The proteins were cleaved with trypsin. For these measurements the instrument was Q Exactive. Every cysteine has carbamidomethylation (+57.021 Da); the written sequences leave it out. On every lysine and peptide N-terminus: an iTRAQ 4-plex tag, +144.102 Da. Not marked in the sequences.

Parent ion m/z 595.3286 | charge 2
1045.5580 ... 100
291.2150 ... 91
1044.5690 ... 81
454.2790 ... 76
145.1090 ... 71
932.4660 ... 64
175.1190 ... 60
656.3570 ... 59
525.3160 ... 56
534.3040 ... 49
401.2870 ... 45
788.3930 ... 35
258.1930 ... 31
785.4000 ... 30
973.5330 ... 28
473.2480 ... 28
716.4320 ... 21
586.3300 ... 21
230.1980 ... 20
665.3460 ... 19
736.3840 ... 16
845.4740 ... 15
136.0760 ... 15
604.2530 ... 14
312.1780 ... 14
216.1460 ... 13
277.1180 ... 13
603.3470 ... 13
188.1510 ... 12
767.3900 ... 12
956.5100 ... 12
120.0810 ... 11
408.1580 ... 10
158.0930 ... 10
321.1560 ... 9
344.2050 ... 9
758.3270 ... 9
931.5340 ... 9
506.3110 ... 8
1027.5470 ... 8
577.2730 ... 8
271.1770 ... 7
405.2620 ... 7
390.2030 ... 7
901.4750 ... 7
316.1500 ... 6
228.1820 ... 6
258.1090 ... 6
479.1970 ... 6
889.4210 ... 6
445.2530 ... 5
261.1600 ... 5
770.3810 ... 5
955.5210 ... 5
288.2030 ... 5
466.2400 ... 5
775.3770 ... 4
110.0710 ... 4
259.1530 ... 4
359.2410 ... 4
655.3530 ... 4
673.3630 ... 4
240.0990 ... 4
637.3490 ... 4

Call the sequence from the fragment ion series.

Precursor: m/z 595.3286; charge: 2+; neutral mass: 1188.643 Da.

y series, reading in from the C-terminus, initial value water plus a proton (19.018):
y1 291.2150: +272.1972 = K(+144.10)
y2 454.2790: +163.0640 = Y
y3 525.3160: +71.0370 = A
y4 656.3570: +131.0410 = M
y5 785.4000: +129.0430 = E
y6 932.4660: +147.0660 = F
Gap from the last y ion to MH+: 257.18 = L/I with the terminal +144.10

From a start of one proton (1.007), the b ions read from the N-terminal end:
b1 258.1930: +257.1857 = L/I with the terminal +144.10
b2 405.2620: +147.0690 = F
b3 534.3040: +129.0420 = E
b4 665.3460: +131.0420 = M
b5 736.3840: +71.0380 = A
From the final b ion to the whole peptide (MH+ minus water): 435.26 = tentatively K(+144.10) + Y, order unknown

It matches LFEMAYK, which is 1188.646 Da by calculation. Telling L from I takes more than these masses.

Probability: 99%
Labelled peaks: y1 (291.2150); y2 (454.2790); y3 (525.3160); y4 (656.3570); y5 (785.4000); y6 (932.4660); b1 (258.1930); b2 (405.2620); b3 (534.3040); b4 (665.3460); b5 (736.3840); y5-H2O (767.3900); a1 (230.1980); a3 (506.3110); a4 (637.3490); precursor-H2O^2+ (586.3300); internal FE (277.1180); internal FEM (408.1580); internal FEMA (479.1970); Imm-F (120.0810); Imm-Y (136.0760); tag ion (145.1090)